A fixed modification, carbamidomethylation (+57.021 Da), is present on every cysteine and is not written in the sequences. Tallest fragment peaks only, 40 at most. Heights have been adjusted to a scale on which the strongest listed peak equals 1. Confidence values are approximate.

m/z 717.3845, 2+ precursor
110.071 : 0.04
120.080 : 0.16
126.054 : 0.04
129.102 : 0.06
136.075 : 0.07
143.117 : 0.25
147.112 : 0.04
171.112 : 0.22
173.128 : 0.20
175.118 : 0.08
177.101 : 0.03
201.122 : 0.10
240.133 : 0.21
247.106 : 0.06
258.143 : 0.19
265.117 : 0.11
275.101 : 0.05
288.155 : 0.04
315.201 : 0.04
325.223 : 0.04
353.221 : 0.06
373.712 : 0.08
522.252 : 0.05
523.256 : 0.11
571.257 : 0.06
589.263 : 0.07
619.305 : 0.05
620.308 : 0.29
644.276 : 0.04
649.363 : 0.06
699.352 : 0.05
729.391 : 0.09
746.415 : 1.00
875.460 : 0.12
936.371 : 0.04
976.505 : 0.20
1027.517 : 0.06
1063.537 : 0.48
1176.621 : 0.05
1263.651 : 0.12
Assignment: AVSISTEPPTYLR - 0.99
PTMs: none; Formula: C64H104N16O21; Mass error: -1.2 ppm; Bonds covered: 8 of 12; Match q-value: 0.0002; Protein: SWI/SNF-related matrix-associated actin-dependent regulator of chromatin subfamily B member 1 (SMARCB1, Q12824); Position in protein: 109-121
Explained peaks:
110.071 : 0.04 (n/a)
120.080 : 0.16 (n/a)
126.054 : 0.04 (n/a)
129.102 : 0.06 (n/a)
136.075 : 0.07 (Imm-Y)
143.117 : 0.25 (a2)
147.112 : 0.04 (n/a)
171.112 : 0.22 (b2)
173.128 : 0.20 (internal SI-CO)
175.118 : 0.08 (y1)
177.101 : 0.03 (n/a)
201.122 : 0.10 (internal SI)
240.133 : 0.21 (b3-H2O)
247.106 : 0.06 (internal TY-H2O)
258.143 : 0.19 (b3)
265.117 : 0.11 (internal TY)
275.101 : 0.05 (n/a)
288.155 : 0.04 (internal SIS)
315.201 : 0.04 (n/a)
325.223 : 0.04 (n/a)
353.221 : 0.06 (b4-H2O)
373.712 : 0.08 (y6++)
522.252 : 0.05 (n/a)
523.256 : 0.11 (n/a)
571.257 : 0.06 (n/a)
589.263 : 0.07 (n/a)
619.305 : 0.05 (n/a)
620.308 : 0.29 (n/a)
644.276 : 0.04 (n/a)
649.363 : 0.06 (y5)
699.352 : 0.05 (n/a)
729.391 : 0.09 (y6-NH3)
746.415 : 1.00 (y6)
875.460 : 0.12 (y7)
936.371 : 0.04 (n/a)
976.505 : 0.20 (y8)
1027.517 : 0.06 (n/a)
1063.537 : 0.48 (y9)
1176.621 : 0.05 (y10)
1263.651 : 0.12 (y11)

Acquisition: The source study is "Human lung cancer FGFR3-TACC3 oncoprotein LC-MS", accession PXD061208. Sampled organism(s): Homo sapiens. Conditions of this sample: strain: A549; material: cell lysate immunoprecipitate; genotype: FGFR3 overexpression; extract: anti-FLAG immunoprecipitation. Peptides were produced with trypsin as the protease. Note that the data were acquired on Orbitrap Exploris 480 with HCD fragmentation.